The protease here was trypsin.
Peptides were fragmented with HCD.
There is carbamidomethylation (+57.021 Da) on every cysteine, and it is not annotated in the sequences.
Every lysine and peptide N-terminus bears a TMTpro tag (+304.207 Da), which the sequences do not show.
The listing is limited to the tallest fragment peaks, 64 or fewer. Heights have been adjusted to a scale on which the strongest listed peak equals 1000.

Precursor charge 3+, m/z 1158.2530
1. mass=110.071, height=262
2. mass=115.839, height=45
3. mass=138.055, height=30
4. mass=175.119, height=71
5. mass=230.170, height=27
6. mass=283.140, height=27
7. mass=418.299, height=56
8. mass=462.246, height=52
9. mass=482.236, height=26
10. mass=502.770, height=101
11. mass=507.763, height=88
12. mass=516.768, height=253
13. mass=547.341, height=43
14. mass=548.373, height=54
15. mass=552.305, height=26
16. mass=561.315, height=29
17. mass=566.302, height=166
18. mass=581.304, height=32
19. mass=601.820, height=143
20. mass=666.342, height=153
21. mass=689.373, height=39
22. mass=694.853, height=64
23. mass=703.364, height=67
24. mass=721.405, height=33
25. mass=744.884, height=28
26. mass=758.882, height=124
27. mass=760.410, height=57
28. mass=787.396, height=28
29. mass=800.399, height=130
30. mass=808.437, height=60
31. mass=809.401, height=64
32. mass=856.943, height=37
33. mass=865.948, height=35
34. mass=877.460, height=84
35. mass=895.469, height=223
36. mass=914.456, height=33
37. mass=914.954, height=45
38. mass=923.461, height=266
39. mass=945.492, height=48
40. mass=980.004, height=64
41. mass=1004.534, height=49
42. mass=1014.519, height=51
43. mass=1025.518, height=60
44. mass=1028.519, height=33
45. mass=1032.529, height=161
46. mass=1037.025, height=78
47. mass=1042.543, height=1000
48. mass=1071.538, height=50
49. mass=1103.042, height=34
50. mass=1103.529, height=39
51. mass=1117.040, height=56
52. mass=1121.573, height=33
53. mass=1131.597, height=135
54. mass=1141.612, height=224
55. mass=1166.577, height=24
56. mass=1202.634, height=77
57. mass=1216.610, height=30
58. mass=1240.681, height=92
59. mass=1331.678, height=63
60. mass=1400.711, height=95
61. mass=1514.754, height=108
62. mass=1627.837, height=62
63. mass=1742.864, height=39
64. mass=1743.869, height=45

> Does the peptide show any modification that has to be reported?
No.

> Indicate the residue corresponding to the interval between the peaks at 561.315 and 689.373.
Gap 128.058: glutamine (Q), residue mass 128.059.

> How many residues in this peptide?
Length: 29 residues.

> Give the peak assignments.
y1 175.12, y3 462.25, y4 561.32, y5 689.37, y6 760.41, y8 945.49, y9 1042.54, y10 1141.61, y11 1240.68, y12 1400.71, y13 1514.75, y14 1627.84, y15 1742.86, y19^2 1071.54, b1 418.30, b2 547.34, b4 721.41, b5 808.44, b6 895.47, b7 1032.53, b7^2 516.77, b8 1131.60, b8^2 566.30, b9 1202.63, b9^2 601.82, b10 1331.68, b10^2 666.34, b11^2 694.85, b12^2 758.88, b13^2 809.40, b14^2 865.95, b15^2 923.46, b16^2 980.00, b17^2 1037.03, b18^2 1117.04, b19^2 1166.58, y9-NH3 1025.52, b6-H2O 877.46, b7-H2O 1014.52, b7-H2O^2 507.76, b13-H2O^2 800.40, b14-H2O^2 856.94, b15-H2O^2 914.46, b15-NH3^2 914.95, b17-NH3^2 1028.52, a7 1004.53, int(PGQ) 283.14, int(PGQAQ) 482.24, int(PGQAQV) 581.30, imm. H 110.07, y15 iso1 1743.87

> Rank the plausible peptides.
IESSSSHVAEGQTLDLNCVVPGQAQVTWR
Probability: 0.99